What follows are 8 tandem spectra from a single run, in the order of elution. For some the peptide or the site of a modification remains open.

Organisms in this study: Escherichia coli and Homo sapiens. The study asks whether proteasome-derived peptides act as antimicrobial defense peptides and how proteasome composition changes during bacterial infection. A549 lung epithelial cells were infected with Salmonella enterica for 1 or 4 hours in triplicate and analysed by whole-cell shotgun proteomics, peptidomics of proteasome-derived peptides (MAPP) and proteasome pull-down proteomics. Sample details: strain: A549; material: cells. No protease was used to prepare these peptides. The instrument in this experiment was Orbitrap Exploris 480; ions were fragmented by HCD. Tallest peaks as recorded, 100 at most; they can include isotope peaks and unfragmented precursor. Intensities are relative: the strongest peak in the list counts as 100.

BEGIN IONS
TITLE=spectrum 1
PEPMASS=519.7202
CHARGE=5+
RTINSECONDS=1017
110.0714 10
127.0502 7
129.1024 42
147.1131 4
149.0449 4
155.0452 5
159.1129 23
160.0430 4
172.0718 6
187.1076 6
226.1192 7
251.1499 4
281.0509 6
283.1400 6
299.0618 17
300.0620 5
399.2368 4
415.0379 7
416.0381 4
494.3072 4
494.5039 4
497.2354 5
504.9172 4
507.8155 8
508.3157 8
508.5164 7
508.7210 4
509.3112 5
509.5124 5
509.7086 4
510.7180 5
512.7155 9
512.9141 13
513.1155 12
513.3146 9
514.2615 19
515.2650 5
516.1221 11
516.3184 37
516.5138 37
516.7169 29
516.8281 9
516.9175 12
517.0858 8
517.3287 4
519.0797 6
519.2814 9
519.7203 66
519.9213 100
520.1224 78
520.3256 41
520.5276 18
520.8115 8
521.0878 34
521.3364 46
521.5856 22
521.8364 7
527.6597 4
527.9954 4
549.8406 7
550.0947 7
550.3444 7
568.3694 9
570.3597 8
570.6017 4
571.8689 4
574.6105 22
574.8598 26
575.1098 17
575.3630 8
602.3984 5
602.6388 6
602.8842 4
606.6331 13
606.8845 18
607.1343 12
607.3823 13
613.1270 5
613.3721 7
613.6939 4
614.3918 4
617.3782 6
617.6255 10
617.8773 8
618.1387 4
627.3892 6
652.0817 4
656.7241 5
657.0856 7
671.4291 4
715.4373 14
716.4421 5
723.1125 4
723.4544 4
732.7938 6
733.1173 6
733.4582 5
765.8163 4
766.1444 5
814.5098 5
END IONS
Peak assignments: 147.1131 y1 +K | 568.3694 y4 +HRK | 715.4373 y5 +F | 814.5098 y6 +V | 507.8155 y8(2+) +SI | 571.8689 y9(2+) +K | 671.4291 y11(2+) +KA | 732.7938 y18(3+) | 765.8163 y19(3+) +V | 508.3157 y21(5+) +NK | 172.0718 b2 +GN | 399.2368 b4 +KV | 514.2615 b5 +D | 527.6597 b14(3+) | 627.3892 b17(3+) +SIV | 129.1024 y1-H2O | 155.0452 b2-NH3 | 283.1400 b3-NH3 | 497.2354 b5-NH3 | 516.1221 parent-H2O(5+) | 516.3184 parent-NH3(5+) | 519.7203 parent(5+) | 513.3146 int. IKDR | 110.0714 H immonium | 508.5164 y21(5+) M+1 | 508.7210 y21(5+) M+2 | 515.2650 b5 M+1 | 519.9213 parent(5+) M+1 | 520.1224 parent(5+) M+2 | 520.3256 parent(5+) M+3 | 527.9954 b14(3+) M+1 | 716.4421 y5 M+1 | 766.1444 y19(3+) M+1
Peptide: GNKVDIKDRKVKAKSIVFHRKK [99%]
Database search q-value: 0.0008 | Order not shown by the fragments: I6-V11, K12-A13, S15-I16, H19-K21

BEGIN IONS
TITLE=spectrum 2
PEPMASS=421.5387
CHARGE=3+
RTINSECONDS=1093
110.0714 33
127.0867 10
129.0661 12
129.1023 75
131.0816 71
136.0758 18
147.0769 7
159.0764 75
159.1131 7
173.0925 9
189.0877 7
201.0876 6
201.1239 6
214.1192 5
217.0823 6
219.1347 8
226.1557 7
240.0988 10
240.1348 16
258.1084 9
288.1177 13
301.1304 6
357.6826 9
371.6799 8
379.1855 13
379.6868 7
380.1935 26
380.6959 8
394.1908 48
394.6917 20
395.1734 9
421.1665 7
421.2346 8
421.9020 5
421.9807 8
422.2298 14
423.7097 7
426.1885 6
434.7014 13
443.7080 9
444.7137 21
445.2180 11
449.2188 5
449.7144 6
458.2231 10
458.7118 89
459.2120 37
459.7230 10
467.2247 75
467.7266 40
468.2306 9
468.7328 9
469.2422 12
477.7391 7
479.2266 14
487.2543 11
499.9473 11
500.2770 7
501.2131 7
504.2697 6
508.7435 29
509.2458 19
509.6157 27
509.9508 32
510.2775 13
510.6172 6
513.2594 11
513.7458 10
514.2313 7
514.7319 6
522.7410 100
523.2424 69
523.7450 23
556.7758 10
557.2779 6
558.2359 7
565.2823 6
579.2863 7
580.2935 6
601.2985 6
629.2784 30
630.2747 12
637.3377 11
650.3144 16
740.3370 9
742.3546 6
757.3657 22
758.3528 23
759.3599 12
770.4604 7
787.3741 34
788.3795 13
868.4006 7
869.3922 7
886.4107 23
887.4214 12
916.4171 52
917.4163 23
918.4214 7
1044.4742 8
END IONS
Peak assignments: 219.1347 y2 +LS | 159.0764 b2 +SA | 288.1177 b3 +E | 487.2543 b5 +KA | 650.3144 b6 +Y | 787.3741 b7 +H | 394.1908 b7(2+) | 916.4171 b8 +E | 458.7118 b8(2+) | 1044.4742 b9 +Q | 522.7410 b9(2+) | 579.2863 b10(2+) +L | 201.1239 y2-H2O | 458.2231 y4-H2O | 758.3528 y6-H2O | 469.2422 b5-H2O | 514.2313 b9-NH3(2+) | 131.0816 a2 | 173.0925 int. AE-CO | 201.0876 int. AE | 240.0988 int. EQ-H2O | 258.1084 int. EQ | 301.1304 int. YH | 501.2131 int. AYHE | 110.0714 H immonium | 136.0758 Y immonium | 394.6917 b7(2+) M+1 | 459.2120 b8(2+) M+1 | 514.7319 b9-NH3(2+) M+1 | 523.2424 b9(2+) M+1 | 523.7450 b9(2+) M+2 | 759.3599 y6-H2O M+1 | 788.3795 b7 M+1 | 917.4163 b8 M+1 | 918.4214 b8 M+2
Peptide: SAEKAYHEQLS [99%]
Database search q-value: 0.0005 | Order not shown by the fragments: S1-A2, K4-A5

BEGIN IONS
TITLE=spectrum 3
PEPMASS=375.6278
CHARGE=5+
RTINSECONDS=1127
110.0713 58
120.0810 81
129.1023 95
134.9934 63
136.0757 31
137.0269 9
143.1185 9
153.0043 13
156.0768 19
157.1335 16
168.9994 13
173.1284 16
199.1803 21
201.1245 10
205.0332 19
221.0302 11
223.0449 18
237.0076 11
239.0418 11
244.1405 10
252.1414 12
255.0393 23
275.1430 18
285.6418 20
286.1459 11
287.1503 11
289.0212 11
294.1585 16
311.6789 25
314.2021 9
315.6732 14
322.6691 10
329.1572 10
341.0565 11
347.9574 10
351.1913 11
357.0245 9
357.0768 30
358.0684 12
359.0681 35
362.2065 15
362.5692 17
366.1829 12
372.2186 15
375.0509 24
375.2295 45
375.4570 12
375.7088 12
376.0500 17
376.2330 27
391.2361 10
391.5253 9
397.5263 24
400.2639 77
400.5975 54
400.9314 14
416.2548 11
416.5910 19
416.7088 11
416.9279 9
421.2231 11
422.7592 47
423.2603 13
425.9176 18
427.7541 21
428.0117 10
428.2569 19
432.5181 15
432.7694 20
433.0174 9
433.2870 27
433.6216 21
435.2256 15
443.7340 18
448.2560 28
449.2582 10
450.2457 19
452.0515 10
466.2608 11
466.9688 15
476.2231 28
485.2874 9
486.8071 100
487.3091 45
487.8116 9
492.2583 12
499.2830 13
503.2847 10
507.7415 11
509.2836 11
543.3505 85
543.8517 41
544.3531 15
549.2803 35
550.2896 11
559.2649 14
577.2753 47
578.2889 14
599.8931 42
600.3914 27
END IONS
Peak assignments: 422.7592 y7(2+) | 486.8071 y8(2+) +K | 543.3505 y9(2+) +L | 362.5692 y9(3+) | 599.8931 y10(2+) +L | 400.2639 y10(3+) | 433.2870 y11(3+) +V | 466.9688 y12(3+) +T | 476.2231 b4 | 577.2753 b5 +T | 287.1503 b2-NH3 | 559.2649 b5-H2O | 549.2803 a5 | 372.2186 parent-NH3(5+) | 329.1572 int. RGD | 120.0810 F immonium | 400.5975 y10(3+) M+1 | 400.9314 y10(3+) M+2 | 423.2603 y7(2+) M+1 | 433.6216 y11(3+) M+1 | 487.3091 y8(2+) M+1 | 487.8116 y8(2+) M+2 | 543.8517 y9(2+) M+1 | 544.3531 y9(2+) M+2 | 600.3914 y10(2+) M+1
Peptide: FRGDTVLLKGKKRREA [90%]
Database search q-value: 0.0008 | Order not shown by the fragments: F1-D4, G10-A16

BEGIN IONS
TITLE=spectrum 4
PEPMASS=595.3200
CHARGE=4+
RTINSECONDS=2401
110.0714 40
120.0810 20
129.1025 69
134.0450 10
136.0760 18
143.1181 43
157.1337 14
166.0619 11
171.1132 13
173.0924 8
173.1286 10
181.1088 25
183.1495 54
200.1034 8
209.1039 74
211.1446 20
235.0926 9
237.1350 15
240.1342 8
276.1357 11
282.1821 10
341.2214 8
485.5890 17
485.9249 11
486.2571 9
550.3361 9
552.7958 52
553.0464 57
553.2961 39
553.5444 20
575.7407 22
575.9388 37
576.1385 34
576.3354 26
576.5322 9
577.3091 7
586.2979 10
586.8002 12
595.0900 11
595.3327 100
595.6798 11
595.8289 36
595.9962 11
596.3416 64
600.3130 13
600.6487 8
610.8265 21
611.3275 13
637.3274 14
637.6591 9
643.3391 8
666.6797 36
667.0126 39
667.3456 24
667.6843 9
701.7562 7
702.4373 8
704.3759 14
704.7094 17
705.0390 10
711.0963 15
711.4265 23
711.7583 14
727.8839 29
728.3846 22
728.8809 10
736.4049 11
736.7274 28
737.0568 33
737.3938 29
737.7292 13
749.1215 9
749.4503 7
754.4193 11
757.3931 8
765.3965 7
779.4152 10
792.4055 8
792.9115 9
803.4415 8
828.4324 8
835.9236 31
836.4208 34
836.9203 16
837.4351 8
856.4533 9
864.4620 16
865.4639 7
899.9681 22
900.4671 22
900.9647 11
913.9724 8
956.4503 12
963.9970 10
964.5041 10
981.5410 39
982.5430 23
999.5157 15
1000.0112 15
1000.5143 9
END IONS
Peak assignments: 610.8265 y11(2+) | 727.8839 y13(2+) +PH | 485.5890 y13(3+) | 792.4055 y14(2+) +E | 835.9236 y15(2+) +S | 899.9681 y16(2+) +K | 600.3130 y16(3+) | 963.9970 y17(2+) +Q | 999.5157 y18(2+) +A | 666.6797 y18(3+) | 704.3759 y19(3+) +I | 736.7274 y20(3+) +P | 552.7958 y20(4+) | 171.1132 b2 +AV | 143.1181 a2 | 282.1821 int. PIA | 110.0714 H immonium | 485.9249 y13(3+) M+1 | 486.2571 y13(3+) M+2 | 553.0464 y20(4+) M+1 | 553.2961 y20(4+) M+2 | 553.5444 y20(4+) M+3 | 600.6487 y16(3+) M+1 | 611.3275 y11(2+) M+1 | 667.0126 y18(3+) M+1 | 667.3456 y18(3+) M+2 | 667.6843 y18(3+) M+3 | 704.7094 y19(3+) M+1 | 705.0390 y19(3+) M+2 | 728.3846 y13(2+) M+1 | 728.8809 y13(2+) M+2 | 737.0568 y20(3+) M+1 | 737.3938 y20(3+) M+2 | 737.7292 y20(3+) M+3 | 792.9115 y14(2+) M+1 | 836.4208 y15(2+) M+1 | 836.9203 y15(2+) M+2 | 900.4671 y16(2+) M+1 | 900.9647 y16(2+) M+2 | 964.5041 y17(2+) M+1 | 1000.0112 y18(2+) M+1 | 1000.5143 y18(2+) M+2
Peptide: AVPIAQKSEPHSLSSEALMRRA [99%]
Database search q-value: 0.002 | Order not shown by the fragments: A1-V2, P10-H11, S12-A22

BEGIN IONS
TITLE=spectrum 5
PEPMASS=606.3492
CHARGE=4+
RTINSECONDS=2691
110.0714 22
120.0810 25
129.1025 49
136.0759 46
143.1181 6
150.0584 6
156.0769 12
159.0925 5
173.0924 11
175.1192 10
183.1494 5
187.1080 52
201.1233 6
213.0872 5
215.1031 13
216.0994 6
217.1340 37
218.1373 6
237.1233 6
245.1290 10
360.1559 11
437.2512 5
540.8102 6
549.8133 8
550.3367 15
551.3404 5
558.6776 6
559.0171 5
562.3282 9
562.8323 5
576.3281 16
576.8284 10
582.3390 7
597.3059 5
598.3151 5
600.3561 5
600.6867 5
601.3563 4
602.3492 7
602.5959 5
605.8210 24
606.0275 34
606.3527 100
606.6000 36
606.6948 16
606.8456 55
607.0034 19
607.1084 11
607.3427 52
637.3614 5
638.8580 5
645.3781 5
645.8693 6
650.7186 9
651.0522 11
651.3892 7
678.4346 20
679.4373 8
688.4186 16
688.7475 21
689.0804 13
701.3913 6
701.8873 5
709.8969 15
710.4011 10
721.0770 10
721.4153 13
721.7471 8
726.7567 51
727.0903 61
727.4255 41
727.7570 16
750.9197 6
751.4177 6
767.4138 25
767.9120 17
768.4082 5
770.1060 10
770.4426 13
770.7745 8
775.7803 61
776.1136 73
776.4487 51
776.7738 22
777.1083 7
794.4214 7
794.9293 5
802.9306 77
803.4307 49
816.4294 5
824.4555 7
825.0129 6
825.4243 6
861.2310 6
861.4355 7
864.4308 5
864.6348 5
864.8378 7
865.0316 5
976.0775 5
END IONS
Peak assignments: 175.1192 y1 +R | 437.2512 y3 +YV | 550.3367 y4 +L | 678.4346 y5 +K | 558.6776 y13(3+) | 650.7186 y15(3+) +FE | 688.4186 y16(3+) +L | 726.7567 y17(3+) +D | 775.7803 y18(3+) +F | 245.1290 b2 +PF | 360.1559 b3 +D | 816.4294 b13(2+) | 217.1340 a2 | 606.3527 parent(4+) | 120.0810 F immonium | 136.0759 Y immonium | 218.1373 a2 M+1 | 551.3404 y4 M+1 | 559.0171 y13(3+) M+1 | 606.6000 parent(4+) M+1 | 606.8456 parent(4+) M+2 | 651.0522 y15(3+) M+1 | 651.3892 y15(3+) M+2 | 679.4373 y5 M+1 | 688.7475 y16(3+) M+1 | 689.0804 y16(3+) M+2 | 727.0903 y17(3+) M+1 | 727.4255 y17(3+) M+2 | 727.7570 y17(3+) M+3 | 776.1136 y18(3+) M+1 | 776.4487 y18(3+) M+2
Peptide: PFDLFENRKKKNNIKLYVR [99%]
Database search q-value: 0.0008 | Order not shown by the fragments: F5-E6, N7-N13, Y17-V18

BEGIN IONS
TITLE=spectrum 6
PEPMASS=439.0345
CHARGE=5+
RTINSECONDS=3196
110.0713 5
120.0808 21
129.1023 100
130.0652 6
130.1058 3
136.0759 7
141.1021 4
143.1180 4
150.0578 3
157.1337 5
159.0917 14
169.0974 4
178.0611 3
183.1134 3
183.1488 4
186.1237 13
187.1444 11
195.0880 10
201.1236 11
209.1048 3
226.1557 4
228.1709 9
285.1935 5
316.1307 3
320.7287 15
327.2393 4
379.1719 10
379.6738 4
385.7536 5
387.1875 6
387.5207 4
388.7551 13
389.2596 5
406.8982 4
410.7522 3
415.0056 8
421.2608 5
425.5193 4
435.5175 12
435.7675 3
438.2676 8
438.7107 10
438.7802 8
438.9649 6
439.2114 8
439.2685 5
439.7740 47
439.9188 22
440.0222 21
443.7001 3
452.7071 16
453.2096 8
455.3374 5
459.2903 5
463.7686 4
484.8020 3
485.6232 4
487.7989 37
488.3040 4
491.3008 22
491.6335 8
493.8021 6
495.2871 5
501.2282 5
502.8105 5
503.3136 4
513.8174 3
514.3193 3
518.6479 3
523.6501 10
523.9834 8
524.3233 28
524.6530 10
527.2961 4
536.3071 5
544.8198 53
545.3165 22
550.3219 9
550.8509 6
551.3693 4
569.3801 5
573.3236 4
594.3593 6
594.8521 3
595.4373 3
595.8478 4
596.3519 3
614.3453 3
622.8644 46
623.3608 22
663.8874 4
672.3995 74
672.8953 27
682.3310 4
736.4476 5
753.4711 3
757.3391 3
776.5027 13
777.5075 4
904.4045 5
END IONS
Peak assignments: 776.5027 y6 | 388.7551 y6(2+) | 502.8105 y8(2+) +EV | 595.8478 y9(2+) +W | 195.0880 b2 +GH | 757.3391 b7 | 379.1719 b7(2+) | 904.4045 b8 +F | 452.7071 b8(2+) | 501.2282 b9(2+) +P | 493.8021 y8-H2O(2+) | 443.7001 b8-H2O(2+) | 110.0713 H immonium | 120.0808 F immonium | 136.0759 Y immonium | 159.0917 W immonium | 379.6738 b7(2+) M+1 | 389.2596 y6(2+) M+1 | 453.2096 b8(2+) M+1 | 503.3136 y8(2+) M+1 | 596.3519 y9(2+) M+1 | 777.5075 y6 M+1
Peptide: GHFGRDSFPWEVPKKLKY [90%]
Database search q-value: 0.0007 | Order not shown by the fragments: G1-H2, F3-S7, E11-V12, P13-Y18

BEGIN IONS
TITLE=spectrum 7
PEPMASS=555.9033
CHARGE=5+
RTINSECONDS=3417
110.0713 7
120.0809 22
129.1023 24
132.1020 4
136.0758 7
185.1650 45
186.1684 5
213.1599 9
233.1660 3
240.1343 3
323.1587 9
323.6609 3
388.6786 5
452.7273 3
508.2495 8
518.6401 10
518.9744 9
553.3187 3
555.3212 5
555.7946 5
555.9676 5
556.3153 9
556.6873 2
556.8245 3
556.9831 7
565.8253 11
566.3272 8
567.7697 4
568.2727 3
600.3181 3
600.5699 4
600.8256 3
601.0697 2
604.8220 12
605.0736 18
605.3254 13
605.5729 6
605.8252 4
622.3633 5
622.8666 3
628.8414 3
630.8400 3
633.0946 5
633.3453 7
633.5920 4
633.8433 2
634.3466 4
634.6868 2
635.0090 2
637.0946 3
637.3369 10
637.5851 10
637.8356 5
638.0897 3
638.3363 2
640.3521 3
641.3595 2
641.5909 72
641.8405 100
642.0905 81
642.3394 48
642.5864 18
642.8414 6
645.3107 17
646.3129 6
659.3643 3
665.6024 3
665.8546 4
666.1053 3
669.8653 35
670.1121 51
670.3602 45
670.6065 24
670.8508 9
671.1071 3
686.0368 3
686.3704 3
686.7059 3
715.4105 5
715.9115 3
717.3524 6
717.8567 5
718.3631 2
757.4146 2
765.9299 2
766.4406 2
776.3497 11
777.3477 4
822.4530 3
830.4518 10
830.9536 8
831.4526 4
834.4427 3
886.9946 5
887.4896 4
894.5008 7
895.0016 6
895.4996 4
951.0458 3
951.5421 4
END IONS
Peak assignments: 508.2495 y4 | 645.3107 y5 +H | 323.1587 y5(2+) | 776.3497 y6 +M | 388.6786 y6(2+) | 452.7273 y7(2+) +K | 567.7697 y9(2+) +TE | 717.3524 y11(2+) +WL | 213.1599 b2 +VI | 185.1650 a2 | 110.0713 H immonium | 120.0809 F immonium | 186.1684 a2 M+1 | 323.6609 y5(2+) M+1 | 568.2727 y9(2+) M+1 | 646.3129 y5 M+1 | 717.8567 y11(2+) M+1 | 718.3631 y11(2+) M+2 | 777.3477 y6 M+1
Peptide: VIFINTRRKVDWLTEKMHARDF [45%]; alternatively VIFLNTRRKVDWLTEKMHARDF [45%]

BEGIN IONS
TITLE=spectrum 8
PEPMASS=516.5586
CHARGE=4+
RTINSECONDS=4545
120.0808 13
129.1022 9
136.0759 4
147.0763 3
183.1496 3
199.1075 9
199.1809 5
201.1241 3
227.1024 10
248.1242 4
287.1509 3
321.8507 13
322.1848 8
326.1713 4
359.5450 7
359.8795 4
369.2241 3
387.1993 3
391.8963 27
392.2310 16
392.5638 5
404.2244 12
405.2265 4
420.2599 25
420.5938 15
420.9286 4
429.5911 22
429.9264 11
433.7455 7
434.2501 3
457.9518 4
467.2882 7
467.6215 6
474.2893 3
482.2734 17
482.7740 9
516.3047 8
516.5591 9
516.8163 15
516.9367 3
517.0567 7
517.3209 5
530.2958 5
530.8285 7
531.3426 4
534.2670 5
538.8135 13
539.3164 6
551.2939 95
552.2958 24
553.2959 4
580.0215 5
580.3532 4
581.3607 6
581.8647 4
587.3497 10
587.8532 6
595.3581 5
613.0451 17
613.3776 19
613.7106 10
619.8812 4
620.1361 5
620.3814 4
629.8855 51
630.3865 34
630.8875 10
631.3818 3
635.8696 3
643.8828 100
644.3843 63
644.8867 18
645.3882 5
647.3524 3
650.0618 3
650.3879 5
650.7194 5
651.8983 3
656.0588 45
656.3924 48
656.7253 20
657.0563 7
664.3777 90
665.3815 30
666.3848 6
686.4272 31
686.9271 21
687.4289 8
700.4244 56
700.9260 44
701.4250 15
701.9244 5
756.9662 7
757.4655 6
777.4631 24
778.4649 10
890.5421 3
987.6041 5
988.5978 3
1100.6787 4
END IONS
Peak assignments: 147.0763 y1 +Q | 248.1242 y2 +T | 404.2244 y3 +R | 551.2939 y4 +F | 664.3777 y5 +L | 777.4631 y6 +L | 890.5421 y7 +L | 987.6041 y8 +P | 1100.6787 y9 +L | 580.0215 y14(3+) | 613.0451 y15(3+) +V | 656.0588 y16(3+) +E | 227.1024 b2 +PE | 326.1713 b3 +V | 482.2734 b8(2+) | 321.8507 b8(3+) | 538.8135 b9(2+) +L | 359.5450 b9(3+) | 391.8963 b10(3+) +P | 643.8828 b11(2+) +L | 429.5911 b11(3+) | 700.4244 b12(2+) +L | 467.2882 b12(3+) | 756.9662 b13(2+) +L | 387.1993 y3-NH3 | 534.2670 y4-NH3 | 647.3524 y5-NH3 | 530.2958 b9-NH3(2+) | 199.1075 a2 | 516.5591 parent(4+) | 405.2265 int. FRT | 120.0808 F immonium | 322.1848 b8(3+) M+1 | 359.8795 b9(3+) M+1 | 392.2310 b10(3+) M+1 | 392.5638 b10(3+) M+2 | 429.9264 b11(3+) M+1 | 467.6215 b12(3+) M+1 | 482.7740 b8(2+) M+1 | 539.3164 b9(2+) M+1 | 552.2958 y4 M+1 | 553.2959 y4 M+2 | 580.3532 y14(3+) M+1 | 613.3776 y15(3+) M+1 | 613.7106 y15(3+) M+2 | 644.3843 b11(2+) M+1 | 644.8867 b11(2+) M+2 | 645.3882 b11(2+) M+3 | 656.3924 y16(3+) M+1 | 656.7253 y16(3+) M+2 | 657.0563 y16(3+) M+3 | 665.3815 y5 M+1 | 666.3848 y5 M+2 | 700.9260 b12(2+) M+1 | 701.4250 b12(2+) M+2 | 701.9244 b12(2+) M+3 | 757.4655 b13(2+) M+1 | 778.4649 y6 M+1
Peptide: PEVPLRRDLPLLLFRTQ [99%]
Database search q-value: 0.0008 | Order not shown by the fragments: P4-D8